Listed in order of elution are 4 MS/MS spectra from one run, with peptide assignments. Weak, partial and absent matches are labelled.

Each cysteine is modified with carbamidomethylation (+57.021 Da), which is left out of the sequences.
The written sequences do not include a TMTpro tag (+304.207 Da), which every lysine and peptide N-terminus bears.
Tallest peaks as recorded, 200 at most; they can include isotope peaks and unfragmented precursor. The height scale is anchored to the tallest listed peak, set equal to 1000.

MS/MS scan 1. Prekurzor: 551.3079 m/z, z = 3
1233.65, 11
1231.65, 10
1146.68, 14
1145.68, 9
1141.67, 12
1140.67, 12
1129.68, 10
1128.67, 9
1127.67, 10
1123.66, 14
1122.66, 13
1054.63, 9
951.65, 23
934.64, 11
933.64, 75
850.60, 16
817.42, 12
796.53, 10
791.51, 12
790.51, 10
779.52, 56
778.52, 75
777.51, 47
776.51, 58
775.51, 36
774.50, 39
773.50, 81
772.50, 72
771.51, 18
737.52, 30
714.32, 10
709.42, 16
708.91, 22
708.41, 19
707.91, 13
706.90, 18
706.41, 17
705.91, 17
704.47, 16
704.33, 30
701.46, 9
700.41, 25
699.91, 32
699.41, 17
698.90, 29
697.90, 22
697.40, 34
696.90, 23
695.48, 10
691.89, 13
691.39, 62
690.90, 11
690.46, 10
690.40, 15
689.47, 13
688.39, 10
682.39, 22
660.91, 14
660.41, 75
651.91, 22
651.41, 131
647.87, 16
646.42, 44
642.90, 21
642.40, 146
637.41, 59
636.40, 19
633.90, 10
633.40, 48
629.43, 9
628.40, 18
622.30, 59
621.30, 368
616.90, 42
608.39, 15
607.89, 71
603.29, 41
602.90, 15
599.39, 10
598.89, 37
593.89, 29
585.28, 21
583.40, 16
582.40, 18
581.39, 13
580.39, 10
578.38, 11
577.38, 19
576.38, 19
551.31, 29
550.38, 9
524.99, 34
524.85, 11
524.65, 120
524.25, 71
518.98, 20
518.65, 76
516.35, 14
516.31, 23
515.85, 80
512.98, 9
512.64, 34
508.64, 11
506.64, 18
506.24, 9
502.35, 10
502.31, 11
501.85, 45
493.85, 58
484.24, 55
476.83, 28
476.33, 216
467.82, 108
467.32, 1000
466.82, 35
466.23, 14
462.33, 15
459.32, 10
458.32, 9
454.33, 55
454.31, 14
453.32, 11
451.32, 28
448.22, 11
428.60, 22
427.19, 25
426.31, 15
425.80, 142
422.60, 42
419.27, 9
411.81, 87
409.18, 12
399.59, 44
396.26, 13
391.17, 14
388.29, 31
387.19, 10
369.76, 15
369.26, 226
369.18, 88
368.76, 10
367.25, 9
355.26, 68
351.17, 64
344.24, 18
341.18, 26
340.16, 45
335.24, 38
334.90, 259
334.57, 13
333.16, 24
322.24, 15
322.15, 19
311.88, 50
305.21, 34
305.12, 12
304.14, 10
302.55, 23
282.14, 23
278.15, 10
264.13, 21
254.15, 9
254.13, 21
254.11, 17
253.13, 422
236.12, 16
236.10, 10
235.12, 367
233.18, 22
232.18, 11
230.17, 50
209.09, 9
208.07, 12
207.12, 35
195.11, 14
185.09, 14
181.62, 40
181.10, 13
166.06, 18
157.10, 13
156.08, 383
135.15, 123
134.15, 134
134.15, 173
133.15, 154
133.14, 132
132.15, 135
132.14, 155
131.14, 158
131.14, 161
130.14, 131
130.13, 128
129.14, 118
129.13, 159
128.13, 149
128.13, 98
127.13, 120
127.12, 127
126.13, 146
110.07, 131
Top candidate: KIT(+79.97)PPSSPH (firm, 99%)
PTMs: phosphorylation on T3 | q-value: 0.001 | Measured neutral mass: 1650.902 Da | Order taken from the database: none
Assignments: 110.07 -> Imm-H, 126.13 -> tag reporter, 127.12 -> tag reporter, 127.13 -> tag reporter, 128.13 -> tag reporter, 128.13 -> tag reporter, 129.13 -> tag reporter, 129.14 -> tag reporter, 130.13 -> tag reporter, 130.14 -> tag reporter, 131.14 -> tag reporter, 131.14 -> tag reporter, 132.14 -> tag reporter, 132.15 -> tag reporter, 133.14 -> tag reporter, 133.15 -> tag reporter, 134.15 -> tag reporter, 134.15 -> tag reporter, 135.15 -> tag reporter, 156.08 -> y1, 157.10 -> int PS-CO, 185.09 -> int PS, 195.11 -> int PP, 235.12 -> y2-H2O, 236.12 -> y2-H2O M+1, 253.13 -> y2, 254.13 -> y2 M+1, 264.13 -> int PPS-H2O, 282.14 -> int PPS, 305.21 -> tag ion, 322.15 -> y3-H2O, 340.16 -> y3, 369.18 -> int PPSS, 369.26 -> b1++, 369.76 -> b1++ M+1, 409.18 -> y4-H2O, 425.80 -> b2++, 426.31 -> b2++ M+1, 427.19 -> y4, 466.23 -> int PPSSP, 467.32 -> b3-H3PO4++, 467.82 -> b3-H3PO4++ M+1, 506.24 -> y5-H2O, 515.85 -> b4-H3PO4++, 516.31 -> b3++, 516.35 -> b4-H3PO4++ M+1, 518.65 -> prec-H3PO4+++, 518.98 -> prec-H3PO4+++ M+1, 524.25 -> y5, 551.31 -> prec+++, 603.29 -> y6-H2O, 607.89 -> b6-H3PO4++, 608.39 -> b6-H3PO4++ M+1, 621.30 -> y6, 622.30 -> y6 M+1, 647.87 -> b6-H2O++, 651.41 -> b7-H3PO4++, 651.91 -> b7-H3PO4++ M+1, 691.39 -> b7-H2O++, 691.89 -> b7-H2O++ M+1, 704.33 -> y7-H3PO4, 737.52 -> b1, 817.42 -> y8-H3PO4, 850.60 -> b2, 933.64 -> b3-H3PO4, 934.64 -> b3-H3PO4 M+1

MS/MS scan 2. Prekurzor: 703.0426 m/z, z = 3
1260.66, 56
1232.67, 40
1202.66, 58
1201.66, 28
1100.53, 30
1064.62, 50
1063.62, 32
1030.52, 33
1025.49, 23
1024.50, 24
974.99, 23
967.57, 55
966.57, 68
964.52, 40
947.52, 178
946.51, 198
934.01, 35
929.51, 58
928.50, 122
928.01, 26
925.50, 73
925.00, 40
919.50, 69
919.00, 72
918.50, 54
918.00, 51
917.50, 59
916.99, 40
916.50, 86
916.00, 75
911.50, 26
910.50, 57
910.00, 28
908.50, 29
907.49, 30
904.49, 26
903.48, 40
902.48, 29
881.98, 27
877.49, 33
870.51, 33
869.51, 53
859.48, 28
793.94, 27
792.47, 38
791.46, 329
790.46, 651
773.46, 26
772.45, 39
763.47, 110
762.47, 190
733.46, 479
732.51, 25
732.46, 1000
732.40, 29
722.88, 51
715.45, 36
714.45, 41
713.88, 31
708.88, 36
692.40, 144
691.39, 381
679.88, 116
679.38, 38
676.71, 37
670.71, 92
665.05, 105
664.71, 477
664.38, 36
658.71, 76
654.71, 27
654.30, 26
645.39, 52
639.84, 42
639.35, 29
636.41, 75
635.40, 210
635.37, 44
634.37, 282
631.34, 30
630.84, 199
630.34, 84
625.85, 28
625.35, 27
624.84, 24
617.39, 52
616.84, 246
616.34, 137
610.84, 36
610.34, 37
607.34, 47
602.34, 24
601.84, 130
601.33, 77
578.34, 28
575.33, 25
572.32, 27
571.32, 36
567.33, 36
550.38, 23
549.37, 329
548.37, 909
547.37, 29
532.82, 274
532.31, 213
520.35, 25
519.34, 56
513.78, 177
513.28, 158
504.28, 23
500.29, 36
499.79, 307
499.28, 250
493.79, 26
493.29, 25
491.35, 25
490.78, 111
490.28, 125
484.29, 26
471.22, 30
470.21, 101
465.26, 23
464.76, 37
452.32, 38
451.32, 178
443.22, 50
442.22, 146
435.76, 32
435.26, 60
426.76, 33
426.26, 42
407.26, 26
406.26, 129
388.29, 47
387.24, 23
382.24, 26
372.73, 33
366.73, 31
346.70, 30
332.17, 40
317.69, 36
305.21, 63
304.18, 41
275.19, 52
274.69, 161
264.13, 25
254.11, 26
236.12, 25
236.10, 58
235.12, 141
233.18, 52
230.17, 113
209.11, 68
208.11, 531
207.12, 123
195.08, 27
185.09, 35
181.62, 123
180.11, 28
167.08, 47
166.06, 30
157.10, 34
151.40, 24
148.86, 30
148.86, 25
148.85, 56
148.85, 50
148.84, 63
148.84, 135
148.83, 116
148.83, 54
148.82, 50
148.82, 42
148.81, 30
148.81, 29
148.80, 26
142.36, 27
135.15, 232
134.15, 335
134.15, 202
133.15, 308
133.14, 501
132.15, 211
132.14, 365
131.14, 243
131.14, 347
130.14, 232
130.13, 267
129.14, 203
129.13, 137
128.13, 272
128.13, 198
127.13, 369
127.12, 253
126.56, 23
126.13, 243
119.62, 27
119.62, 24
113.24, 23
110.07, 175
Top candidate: TLN(+0.98)GVS(+79.97)SPPHPSPK (good, 90%)
PTMs: deamidation on N3 and phosphorylation on S6 | Measured neutral mass: 2106.106 Da | Order taken from the database: S6-S7
Assignments: 110.07 -> Imm-H, 126.13 -> tag reporter, 127.12 -> tag reporter, 127.13 -> tag reporter, 128.13 -> tag reporter, 128.13 -> tag reporter, 129.13 -> tag reporter, 129.14 -> tag reporter, 130.13 -> tag reporter, 130.14 -> tag reporter, 131.14 -> tag reporter, 131.14 -> tag reporter, 132.14 -> tag reporter, 132.15 -> tag reporter, 133.14 -> tag reporter, 133.15 -> tag reporter, 134.15 -> tag reporter, 134.15 -> tag reporter, 135.15 -> tag reporter, 157.10 -> int GV, 167.08 -> int SP-H2O, 185.09 -> int SP, 207.12 -> int PH-CO, 235.12 -> int PH, 236.12 -> int PH M+1, 274.69 -> y2++, 275.19 -> y2++ M+1, 305.21 -> tag ion, 332.17 -> int PPH, 366.73 -> y4++, 406.26 -> b1, 407.26 -> b1 M+1, 426.26 -> y5-H2O++, 426.76 -> y5-H2O++ M+1, 435.26 -> y5++, 435.76 -> y5++ M+1, 451.32 -> y1, 452.32 -> y1 M+1, 491.35 -> a2, 519.34 -> b2, 520.35 -> b2 M+1, 532.31 -> y7++, 532.82 -> y7++ M+1, 548.37 -> y2, 549.37 -> y2 M+1, 550.38 -> y2 M+2, 610.34 -> y9-H3PO4++, 610.84 -> y9-H3PO4++ M+1, 617.39 -> y3-H2O, 634.37 -> b3, 635.37 -> b3 M+1, 635.40 -> y3, 636.41 -> y3 M+1, 639.35 -> b10-H3PO4++, 639.84 -> b10-H3PO4++ M+1, 691.39 -> b4, 692.40 -> b4 M+1, 714.45 -> y4-H2O, 715.45 -> y4-H2O M+1, 732.46 -> y4, 733.46 -> y4 M+1, 762.47 -> a5, 763.47 -> a5 M+1, 772.45 -> b5-H2O, 773.46 -> b5-H2O M+1, 790.46 -> b5, 791.46 -> b5 M+1, 792.47 -> b5 M+2, 859.48 -> b6-H3PO4, 869.51 -> y5, 870.51 -> y5 M+1, 946.51 -> b7-H3PO4, 947.52 -> b7-H3PO4 M+1, 966.57 -> y6, 967.57 -> y6 M+1, 1063.62 -> y7

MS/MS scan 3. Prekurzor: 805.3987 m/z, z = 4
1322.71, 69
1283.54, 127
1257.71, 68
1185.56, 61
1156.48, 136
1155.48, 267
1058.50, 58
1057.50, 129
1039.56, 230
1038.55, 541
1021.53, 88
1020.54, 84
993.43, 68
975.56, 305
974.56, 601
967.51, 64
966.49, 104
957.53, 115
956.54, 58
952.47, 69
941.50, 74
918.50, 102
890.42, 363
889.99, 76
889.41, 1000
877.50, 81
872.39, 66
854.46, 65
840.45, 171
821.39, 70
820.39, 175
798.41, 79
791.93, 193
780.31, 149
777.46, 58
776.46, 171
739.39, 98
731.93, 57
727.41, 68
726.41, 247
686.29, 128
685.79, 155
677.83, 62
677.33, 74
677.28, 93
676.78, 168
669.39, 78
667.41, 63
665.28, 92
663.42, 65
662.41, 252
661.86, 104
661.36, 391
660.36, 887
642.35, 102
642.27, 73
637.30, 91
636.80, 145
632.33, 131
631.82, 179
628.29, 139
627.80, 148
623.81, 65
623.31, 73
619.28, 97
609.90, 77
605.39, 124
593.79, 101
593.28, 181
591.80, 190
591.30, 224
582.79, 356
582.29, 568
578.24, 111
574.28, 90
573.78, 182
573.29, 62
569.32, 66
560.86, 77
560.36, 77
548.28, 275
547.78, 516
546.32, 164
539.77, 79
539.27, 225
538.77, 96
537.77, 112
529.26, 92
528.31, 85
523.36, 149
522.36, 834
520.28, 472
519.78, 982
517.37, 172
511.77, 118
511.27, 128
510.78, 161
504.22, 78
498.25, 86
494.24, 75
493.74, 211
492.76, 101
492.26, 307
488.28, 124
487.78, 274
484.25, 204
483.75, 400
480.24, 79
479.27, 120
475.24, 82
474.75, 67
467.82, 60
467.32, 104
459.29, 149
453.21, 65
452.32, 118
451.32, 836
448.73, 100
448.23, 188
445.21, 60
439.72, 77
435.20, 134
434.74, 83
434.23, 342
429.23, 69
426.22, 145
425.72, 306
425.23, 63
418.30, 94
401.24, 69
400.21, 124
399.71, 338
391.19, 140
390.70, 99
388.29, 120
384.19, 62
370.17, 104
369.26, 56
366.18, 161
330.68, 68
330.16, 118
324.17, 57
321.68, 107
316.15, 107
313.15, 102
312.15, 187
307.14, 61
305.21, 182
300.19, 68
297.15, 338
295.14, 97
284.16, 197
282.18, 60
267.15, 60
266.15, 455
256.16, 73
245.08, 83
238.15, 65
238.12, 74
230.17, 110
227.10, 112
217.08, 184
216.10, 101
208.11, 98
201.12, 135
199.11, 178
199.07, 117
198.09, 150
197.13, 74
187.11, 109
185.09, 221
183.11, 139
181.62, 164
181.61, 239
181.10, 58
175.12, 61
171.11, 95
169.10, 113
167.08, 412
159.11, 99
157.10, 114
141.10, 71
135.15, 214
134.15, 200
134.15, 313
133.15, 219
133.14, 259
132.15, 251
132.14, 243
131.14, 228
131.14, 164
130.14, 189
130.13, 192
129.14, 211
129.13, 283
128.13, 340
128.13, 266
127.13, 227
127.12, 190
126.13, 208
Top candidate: PGSNCS(+79.97)PAQSVLSEVPSVPTNGM(+15.99)AK (firm, 99%)
PTMs: phosphorylation on S6 and oxidation on M23 | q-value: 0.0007 | Measured neutral mass: 3217.566 Da | Order taken from the database: P1-G2, S6-A8, S10-S17
Assignments: 126.13 -> tag reporter, 127.12 -> tag reporter, 127.13 -> tag reporter, 128.13 -> tag reporter, 128.13 -> tag reporter, 129.13 -> tag reporter, 129.14 -> tag reporter, 130.13 -> tag reporter, 130.14 -> tag reporter, 131.14 -> tag reporter, 131.14 -> tag reporter, 132.14 -> tag reporter, 132.15 -> tag reporter, 133.14 -> tag reporter, 133.15 -> tag reporter, 134.15 -> tag reporter, 134.15 -> tag reporter, 135.15 -> tag reporter, 266.15 -> int VPS-H2O, 267.15 -> int VPS-H2O M+1, 282.18 -> int SVL-H2O, 284.16 -> int VPS, 295.14 -> int PTN-H2O, 297.15 -> int PAQ, 300.19 -> int SVL, 305.21 -> tag ion, 312.15 -> int LSE-H2O, 313.15 -> int PTN, 316.15 -> int SEV, 330.16 -> int LSE, 370.17 -> int PTNG, 384.19 -> int PAQS, 429.23 -> int VLSE, 451.32 -> y1, 452.32 -> y1 M+1, 459.29 -> b2, 487.78 -> y7-CH4SO++, 488.28 -> y7-CH4SO++ M+1, 510.78 -> y7-H2O++, 511.27 -> y7-NH3++, 511.77 -> y7-NH3++ M+1, 519.78 -> y7++, 520.28 -> y7++ M+1, 522.36 -> y2, 523.36 -> y2 M+1, 528.31 -> b3-H2O, 546.32 -> b3, 569.32 -> y8++, 605.39 -> y3-CH4SO, 642.35 -> b4-H2O, 660.36 -> b4, 661.36 -> b4 M+1, 662.41 -> y4-CH4SO, 663.42 -> y4-CH4SO M+1, 669.39 -> y3, 726.41 -> y4, 727.41 -> y4 M+1, 776.46 -> y5-CH4SO, 777.46 -> y5-CH4SO M+1, 820.39 -> b5, 821.39 -> b5 M+1, 840.45 -> y5, 877.50 -> y6-CH4SO, 889.41 -> b6-H3PO4, 890.42 -> b6-H3PO4 M+1, 941.50 -> y6, 974.56 -> y7-CH4SO, 975.56 -> y7-CH4SO M+1, 1020.54 -> y7-H2O, 1021.53 -> y7-NH3, 1038.55 -> y7, 1039.56 -> y7 M+1, 1057.50 -> b8-H3PO4, 1058.50 -> b8-H3PO4 M+1, 1155.48 -> b8, 1156.48 -> b8 M+1, 1185.56 -> b9-H3PO4, 1257.71 -> y10-CH4SO, 1283.54 -> b9

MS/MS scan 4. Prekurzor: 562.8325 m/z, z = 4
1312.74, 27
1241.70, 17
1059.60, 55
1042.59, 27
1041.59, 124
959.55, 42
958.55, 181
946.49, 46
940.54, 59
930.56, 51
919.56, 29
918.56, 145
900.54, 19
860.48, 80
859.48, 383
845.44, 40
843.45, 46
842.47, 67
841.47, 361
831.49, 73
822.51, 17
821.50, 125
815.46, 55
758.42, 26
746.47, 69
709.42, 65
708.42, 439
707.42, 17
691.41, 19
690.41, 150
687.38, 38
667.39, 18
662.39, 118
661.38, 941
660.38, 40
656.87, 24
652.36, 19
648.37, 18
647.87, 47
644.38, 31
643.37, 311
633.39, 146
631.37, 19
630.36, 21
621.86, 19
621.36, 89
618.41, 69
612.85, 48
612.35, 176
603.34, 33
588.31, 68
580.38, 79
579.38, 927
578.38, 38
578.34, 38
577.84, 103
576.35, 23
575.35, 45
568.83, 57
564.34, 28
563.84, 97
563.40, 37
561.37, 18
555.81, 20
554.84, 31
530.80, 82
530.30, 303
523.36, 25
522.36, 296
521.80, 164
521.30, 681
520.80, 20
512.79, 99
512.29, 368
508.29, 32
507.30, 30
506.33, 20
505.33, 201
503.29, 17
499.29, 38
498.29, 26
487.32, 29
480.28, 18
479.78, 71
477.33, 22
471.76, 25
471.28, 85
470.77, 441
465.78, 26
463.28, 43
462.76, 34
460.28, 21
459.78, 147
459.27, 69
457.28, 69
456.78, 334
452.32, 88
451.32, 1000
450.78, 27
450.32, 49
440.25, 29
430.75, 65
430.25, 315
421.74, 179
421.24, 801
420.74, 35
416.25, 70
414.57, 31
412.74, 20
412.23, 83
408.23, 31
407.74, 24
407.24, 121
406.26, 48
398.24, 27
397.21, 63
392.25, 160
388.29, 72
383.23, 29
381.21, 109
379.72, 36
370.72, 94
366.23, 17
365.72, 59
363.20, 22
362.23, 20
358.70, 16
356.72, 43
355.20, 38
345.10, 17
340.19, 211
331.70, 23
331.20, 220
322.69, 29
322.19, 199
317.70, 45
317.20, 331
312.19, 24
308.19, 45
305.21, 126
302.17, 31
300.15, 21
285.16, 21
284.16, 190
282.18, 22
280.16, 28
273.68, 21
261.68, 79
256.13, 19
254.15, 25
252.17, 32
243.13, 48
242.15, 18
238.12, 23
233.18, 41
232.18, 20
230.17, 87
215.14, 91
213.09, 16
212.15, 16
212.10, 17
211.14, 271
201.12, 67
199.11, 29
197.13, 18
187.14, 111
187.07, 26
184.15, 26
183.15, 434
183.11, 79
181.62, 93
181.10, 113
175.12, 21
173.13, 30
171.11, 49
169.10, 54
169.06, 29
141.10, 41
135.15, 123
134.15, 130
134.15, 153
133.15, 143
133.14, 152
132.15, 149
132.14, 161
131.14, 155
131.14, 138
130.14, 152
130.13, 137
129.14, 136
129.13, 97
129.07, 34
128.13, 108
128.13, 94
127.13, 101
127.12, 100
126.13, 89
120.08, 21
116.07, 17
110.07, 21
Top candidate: SLS(-18.01)SPTVTLSAPLEGAK (tentative, 45%) / SLSS(-18.01)PTVTLSAPLEGAK (tentative, 45%)
Measured neutral mass: 2247.301 Da
Assignments, assuming the first: 126.13 -> tag reporter, 127.12 -> tag reporter, 127.13 -> tag reporter, 128.13 -> tag reporter, 128.13 -> tag reporter, 129.07 -> int GA, 129.13 -> tag reporter, 129.14 -> tag reporter, 130.13 -> tag reporter, 130.14 -> tag reporter, 131.14 -> tag reporter, 131.14 -> tag reporter, 132.14 -> tag reporter, 132.15 -> tag reporter, 133.14 -> tag reporter, 133.15 -> tag reporter, 134.15 -> tag reporter, 134.15 -> tag reporter, 135.15 -> tag reporter, 141.10 -> int AP-CO, 169.06 -> int EG-H2O, 169.10 -> int AP, 171.11 -> int PT-CO, 173.13 -> int TV-CO, 181.10 -> int PT-H2O, 183.11 -> int LS(-18.01), 183.15 -> int PL-CO, 184.15 -> int PL-CO M+1, 187.07 -> int EG, 187.14 -> int TL-CO, 197.13 -> int TL-H2O, 199.11 -> int PT, 201.12 -> int TV, 211.14 -> int PL, 212.15 -> int PL M+1, 215.14 -> int TL, 238.12 -> int SAP-H2O, 243.13 -> int LE, 256.13 -> int SAP, 261.68 -> y2++, 282.18 -> int APL, 284.16 -> int TVT-H2O, 285.16 -> int TVT-H2O M+1, 300.15 -> int LEG, 302.17 -> int TVT, 305.21 -> tag ion, 340.19 -> int PLE, 392.25 -> b1, 397.21 -> int PLEG, 450.78 -> y6-H2O++, 451.32 -> y1, 452.32 -> y1 M+1, 459.78 -> y6++, 460.28 -> y6++ M+1, 477.33 -> a2, 487.32 -> b2-H2O, 505.33 -> b2, 506.33 -> b2 M+1, 522.36 -> y2, 523.36 -> y2 M+1, 530.30 -> y8-NH3++, 530.80 -> y8-NH3++ M+1, 561.37 -> y3-H2O, 579.38 -> y3, 580.38 -> y3 M+1, 633.39 -> a4, 643.37 -> b4-H2O, 644.38 -> b4-H2O M+1, 661.38 -> b4, 662.39 -> b4 M+1, 690.41 -> y4-H2O, 691.41 -> y4-H2O M+1, 708.42 -> y4, 709.42 -> y4 M+1, 821.50 -> y5, 822.51 -> y5 M+1, 831.49 -> a6, 841.47 -> b6-H2O, 842.47 -> b6-H2O M+1, 859.48 -> b6, 860.48 -> b6 M+1, 900.54 -> y6-H2O, 918.56 -> y6, 919.56 -> y6 M+1, 930.56 -> a7, 940.54 -> b7-H2O, 958.55 -> b7, 959.55 -> b7 M+1, 1041.59 -> b8-H2O, 1042.59 -> b8-H2O M+1, 1059.60 -> b8, 1241.70 -> b10-H2O, 1312.74 -> b11-H2O

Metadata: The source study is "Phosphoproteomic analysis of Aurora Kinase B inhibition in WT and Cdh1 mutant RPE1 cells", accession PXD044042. Sample from Homo sapiens. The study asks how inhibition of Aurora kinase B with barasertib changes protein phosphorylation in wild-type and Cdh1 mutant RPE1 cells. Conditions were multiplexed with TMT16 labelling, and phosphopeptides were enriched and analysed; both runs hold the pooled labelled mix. Urea lysis, reduction/alkylation, LysC/trypsin digestion, TMT16 labelling, pooling, Fe-NTA phosphopeptide enrichment, StageTip desalting; hrMS2 on Orbitrap Eclipse (flow-through fractionated by basic reverse phase for RTS-SPS-MS3). Experimental condition: strain: RPE1; material: cells; tmt mix: wild type and Cdh1 mutant, barasertib and untreated. Proteins were subjected to digestion with trypsin. Mass spectrometer: Orbitrap Eclipse. Fragmentation method: HCD.